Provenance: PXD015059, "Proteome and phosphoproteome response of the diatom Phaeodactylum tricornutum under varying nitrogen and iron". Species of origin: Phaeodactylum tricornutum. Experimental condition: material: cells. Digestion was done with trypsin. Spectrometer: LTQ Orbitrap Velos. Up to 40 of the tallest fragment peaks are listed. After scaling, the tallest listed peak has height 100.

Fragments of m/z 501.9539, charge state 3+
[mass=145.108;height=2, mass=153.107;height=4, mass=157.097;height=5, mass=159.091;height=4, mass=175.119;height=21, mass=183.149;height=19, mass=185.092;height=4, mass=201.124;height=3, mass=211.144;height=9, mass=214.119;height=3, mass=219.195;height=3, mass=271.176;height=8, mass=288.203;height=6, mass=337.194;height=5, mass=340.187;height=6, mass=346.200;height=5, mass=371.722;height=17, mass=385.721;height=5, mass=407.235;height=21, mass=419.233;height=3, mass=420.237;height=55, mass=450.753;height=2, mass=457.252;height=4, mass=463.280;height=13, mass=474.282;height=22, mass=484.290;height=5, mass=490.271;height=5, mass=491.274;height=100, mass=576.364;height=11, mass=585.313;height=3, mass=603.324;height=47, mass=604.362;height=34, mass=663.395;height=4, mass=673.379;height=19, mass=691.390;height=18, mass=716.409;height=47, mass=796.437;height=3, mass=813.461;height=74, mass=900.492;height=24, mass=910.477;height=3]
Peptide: (itraq8)-DALSPLEWLR, high, 99%
Mods: an iTRAQ 8-plex tag on the N-terminus
Monoisotopic mass: 1502.8400 Da
Precursor error: -0.1 ppm
Matched intensity: 91%
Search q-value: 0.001
Protein match: Enoyl reductase (ER) domain-containing protein (PTTT1_LOCUS26903, A0A8J9SNI8)
Protein positions: 336-345
Neutral mass: 1502.840 Da
Stretches of unproven order: none
Annotation: 157.097 internal SP-CO | 159.091 imm. W | 175.119 y1 | 183.149 internal PL-CO | 185.092 internal SP | 201.124 internal LS | 211.144 internal PL | 271.176 y2-NH3 | 288.203 y2 | 340.187 internal PLE | 407.235 y6++ | 420.237 b1 | 450.753 y7++ | 457.252 y3-NH3 | 463.280 a2 | 474.282 y3 | 491.274 b2 | 576.364 a3 | 585.313 y4-H2O | 603.324 y4 | 604.362 b3 | 663.395 a4 | 673.379 b4-H2O | 691.390 b4 | 716.409 y5 | 796.437 y6-NH3 | 813.461 y6 | 900.492 y7